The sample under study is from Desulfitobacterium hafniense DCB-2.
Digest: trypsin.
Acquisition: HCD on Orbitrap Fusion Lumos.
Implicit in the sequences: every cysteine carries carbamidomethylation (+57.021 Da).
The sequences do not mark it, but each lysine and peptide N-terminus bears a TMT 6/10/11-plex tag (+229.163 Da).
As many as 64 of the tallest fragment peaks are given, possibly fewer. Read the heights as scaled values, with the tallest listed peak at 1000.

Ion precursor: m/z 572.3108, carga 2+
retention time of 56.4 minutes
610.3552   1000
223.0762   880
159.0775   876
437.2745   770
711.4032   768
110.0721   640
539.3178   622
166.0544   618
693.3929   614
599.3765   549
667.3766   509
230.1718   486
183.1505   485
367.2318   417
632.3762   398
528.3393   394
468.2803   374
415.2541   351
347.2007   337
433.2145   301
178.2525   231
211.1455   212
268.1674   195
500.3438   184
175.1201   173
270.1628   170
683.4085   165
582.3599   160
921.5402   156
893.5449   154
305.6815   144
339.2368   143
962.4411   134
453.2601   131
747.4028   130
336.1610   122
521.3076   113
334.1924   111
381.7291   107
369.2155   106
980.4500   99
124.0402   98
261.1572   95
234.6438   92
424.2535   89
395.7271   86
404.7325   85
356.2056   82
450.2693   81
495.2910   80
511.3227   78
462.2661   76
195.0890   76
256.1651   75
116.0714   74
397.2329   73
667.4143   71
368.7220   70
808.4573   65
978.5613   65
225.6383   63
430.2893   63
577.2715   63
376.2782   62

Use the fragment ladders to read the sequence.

The neutral mass calculated from the precursor m/z 572.3108 and charge 2+ is 1142.607 Da.

Starting from water plus a proton (19.018), the y series reads from the C-terminus:
y1 166.0544: +147.0366 = M(+15.99)
y2 223.0762: +57.0218 = G
y3 336.1610: +113.0848 = L/I
y4 433.2145: +97.0535 = P
The whole peptide (MH+) lies 710.40 above the last y ion, matching residues left unassigned

The b series goes from the N-terminus, and its starting value is a proton (1.007):
b1 367.2318: +366.2245 = H with the terminal +229.16
b2 468.2803: +101.0485 = T
b3 539.3178: +71.0375 = A
b4 610.3552: +71.0374 = A
b5 711.4032: +101.0480 = T
b6 808.4573: +97.0541 = P
b7 921.5402: +113.0829 = L/I
b8 978.5613: +57.0211 = G
From the final b ion to the full peptide (MH+, water subtracted): 147.04 = M(+15.99)

Spectrum assigned to HTAATPLGM[Oxidation] (calc. 1142.596 Da). Telling L from I takes more than these masses.

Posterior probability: 99%
Annotation: 610.36 b4 | 223.08 y2 | 159.08 y2-CH4SO | 711.40 b5 | 110.07 immonium H | 539.32 b3 | 166.05 y1 | 693.39 b5-H2O | 230.17 whole tag | 183.15 int PL-CO | 367.23 b1 | 468.28 b2 | 347.20 b5-H2O^2 | 433.21 y4 | 211.15 int PL | 268.17 int PLG | 683.41 a5 | 582.36 a4 | 921.54 b7 | 893.54 a7 | 305.68 b4^2 | 339.24 a1 | 336.16 y3 | 521.31 b3-H2O | 369.22 y4-CH4SO | 395.73 b6-H2O^2 | 404.73 b6^2 | 356.21 b5^2 | 450.27 b2-H2O | 511.32 a3 | 808.46 b6 | 978.56 b8